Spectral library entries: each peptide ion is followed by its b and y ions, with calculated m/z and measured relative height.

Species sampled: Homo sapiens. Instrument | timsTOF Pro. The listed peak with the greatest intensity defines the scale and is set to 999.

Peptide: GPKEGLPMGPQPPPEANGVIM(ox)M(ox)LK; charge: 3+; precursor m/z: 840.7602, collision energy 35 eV
434.223:999 (b9^2+)
469.246:443 (y8^2+)
546.779:254 (b11^2+)
554.268:434 (y4)
569.286:659 (y10^2+)
582.325:923 (b6)
595.305:698 (b12^2+)
823.442:754 (y7)
827.421:368 (y15^2+)
867.439:283 (b9)
969.978:698 (y18^2+)
1008.522:320 (y9)
1119.552:462 (y21^2+)
1187.584:603 (b23^2+)

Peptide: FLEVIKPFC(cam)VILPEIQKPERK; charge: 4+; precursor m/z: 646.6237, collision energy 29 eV
261.160:227 (b2)
303.214:422 (y2)
390.202:299 (b3)
529.309:824 (y4)
562.825:752 (y9^2+)
619.367:628 (y10^2+)
657.404:340 (y5)
675.909:927 (y11^2+)
725.443:999 (y12^2+)
785.463:494 (y6)
805.458:608 (y13^2+)
898.547:433 (y7)
927.519:505 (y15^2+)
974.571:206 (b8)
991.566:402 (y16^2+)
1027.589:206 (y8)
1124.642:93 (y9)
1237.726:669 (y10)

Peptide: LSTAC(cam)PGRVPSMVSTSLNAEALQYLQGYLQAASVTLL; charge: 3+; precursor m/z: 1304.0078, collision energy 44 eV
346.234:541 (y3)
532.334:108 (y5)
533.239:301 (b5)
603.371:445 (y6)
629.308:999 (b12^2+)
772.882:541 (b15^2+)
802.467:217 (y8)
942.483:120 (b9)
1030.001:746 (b20^2+)
1122.062:554 (b22^2+)
1135.636:457 (y11)
1186.091:710 (b23^2+)
1257.608:253 (b12)
1263.694:385 (y12)
1324.165:361 (b25^2+)
1388.194:457 (b26^2+)
1416.705:445 (b27^2+)
1539.842:301 (y14)
1554.778:566 (b29^2+)
1618.808:939 (b30^2+)
1689.392:554 (y32^2+)
1689.845:229 (b32^2+)

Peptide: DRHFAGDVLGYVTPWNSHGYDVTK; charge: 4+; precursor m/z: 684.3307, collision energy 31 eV
400.178:845 (b7^2+)
410.203:439 (y7^2+)
449.712:285 (b8^2+)
462.256:362 (y4)
510.741:889 (y9^2+)
534.765:736 (b10^2+)
556.263:560 (b4)
616.296:494 (b11^2+)
627.300:99 (b5)
652.307:834 (y11^2+)
682.341:483 (y6)
684.321:220 (b6)
702.831:494 (y12^2+)
716.354:450 (b13^2+)
752.365:999 (y13^2+)
799.348:99 (b7)
862.407:680 (y15^2+)
898.417:604 (b8)
918.949:527 (y16^2+)
1011.501:779 (b9)
1068.522:615 (b10)
1137.030:648 (b20^2+)
1206.554:296 (y10)
1303.607:461 (y11)
1404.654:362 (y12)

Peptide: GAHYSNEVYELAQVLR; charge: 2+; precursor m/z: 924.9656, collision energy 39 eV
266.125:241 (b3)
288.203:999 (y2)
429.188:541 (b4)
515.330:686 (y4)
516.220:373 (b5)
586.367:674 (y5)
630.263:746 (b6)
699.451:217 (y6)
759.306:867 (b7)
828.494:493 (y7)
858.374:590 (b8)
991.557:445 (y8)
1150.480:590 (b10)
1219.668:939 (y10)
1263.564:120 (b11)
1333.711:409 (y11)
1334.601:265 (b12)
1420.743:361 (y12)
1462.660:253 (b13)
1561.728:241 (b14)
1583.806:566 (y13)

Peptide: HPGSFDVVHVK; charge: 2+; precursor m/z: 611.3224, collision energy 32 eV
235.119:756 (b2)
246.181:378 (y2)
379.172:772 (b4)
383.240:999 (y3)
482.309:361 (y4)
581.377:403 (y5)
641.268:319 (b6)
740.336:529 (b7)
839.405:277 (b8)
843.472:227 (y7)
930.504:201 (y8)
976.464:210 (b9)
987.526:420 (y9)
1084.579:252 (y10)

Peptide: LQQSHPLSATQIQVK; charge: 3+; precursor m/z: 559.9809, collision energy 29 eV
242.150:522 (b2)
244.166:400 (y4^2+)
246.181:777 (y2)
370.208:311 (b3)
374.240:544 (y3)
457.241:278 (b4)
487.324:433 (y4)
532.280:566 (b10^2+)
542.822:477 (y10^2+)
594.299:100 (b5)
611.351:500 (y11^2+)
615.382:599 (y5)
691.352:999 (b6)
716.430:400 (y6)
718.896:266 (y13^2+)
782.926:244 (y14^2+)
787.467:810 (y7)
804.436:455 (b7)
874.499:843 (y8)
962.505:122 (b9)
1084.636:389 (y10)
1191.612:233 (b11)

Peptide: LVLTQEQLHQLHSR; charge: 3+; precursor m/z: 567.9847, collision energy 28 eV
213.160:127 (b2)
262.151:288 (y2)
326.244:93 (b3)
389.209:322 (y6^2+)
399.210:112 (y3)
427.292:171 (b4)
509.781:229 (y8^2+)
512.294:234 (y4)
555.350:141 (b5)
574.302:414 (y9^2+)
638.331:341 (y10^2+)
640.353:551 (y5)
688.855:999 (y11^2+)
745.397:419 (y12^2+)
777.411:278 (y6)
794.931:136 (y13^2+)
890.495:44 (y7)
1018.554:214 (y8)
1147.597:161 (y9)
1275.655:151 (y10)

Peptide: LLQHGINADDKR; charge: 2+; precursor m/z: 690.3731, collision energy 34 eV
303.214:856 (y2)
355.234:105 (b3)
418.241:181 (y3)
492.293:238 (b4)
533.268:514 (y4)
549.314:409 (b5)
604.305:380 (y5)
662.398:200 (b6)
718.348:552 (y6)
847.478:400 (b8)
888.453:999 (y8)
962.505:238 (b9)
1025.512:580 (y9)
1077.532:400 (b10)
1153.571:533 (y10)
1205.627:95 (b11)

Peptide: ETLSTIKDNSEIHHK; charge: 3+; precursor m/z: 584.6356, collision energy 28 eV
284.172:268 (y2)
344.182:566 (b3)
375.698:524 (y6^2+)
421.231:627 (y3)
432.720:390 (y7^2+)
490.233:353 (y8^2+)
534.315:585 (y4)
545.275:128 (b10^2+)
554.281:548 (y9^2+)
610.823:798 (y10^2+)
645.345:152 (b6)
661.347:896 (y11^2+)
663.357:493 (y5)
666.338:225 (b12^2+)
704.863:999 (y12^2+)
750.389:548 (y6)
761.405:366 (y13^2+)
803.397:432 (b14^2+)
811.928:329 (y14^2+)
864.432:299 (y7)
979.459:55 (y8)
1089.542:158 (b10)
1107.554:207 (y9)
1220.638:158 (y10)

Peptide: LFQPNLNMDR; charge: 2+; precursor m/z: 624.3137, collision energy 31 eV
261.160:574 (b2)
290.146:209 (y2)
389.218:350 (b3)
421.186:559 (y3)
535.229:440 (y4)
648.313:410 (y5)
762.356:500 (y6)
827.441:75 (b7)
859.409:999 (y7)
987.468:365 (y8)
1134.536:157 (y9)

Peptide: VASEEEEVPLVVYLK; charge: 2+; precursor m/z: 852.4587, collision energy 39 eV
258.145:619 (b3)
387.187:682 (b4)
423.260:301 (y3)
516.230:602 (b5)
522.329:761 (y4)
621.397:317 (y5)
645.273:602 (b6)
734.481:428 (y6)
774.315:396 (b7)
831.534:856 (y7)
873.384:714 (b8)
930.602:840 (y8)
970.436:777 (b9)
1059.645:159 (y9)
1083.520:856 (b10)
1182.589:301 (b11)
1188.688:698 (y10)
1317.730:951 (y11)
1533.805:285 (y13)
1557.805:999 (b14)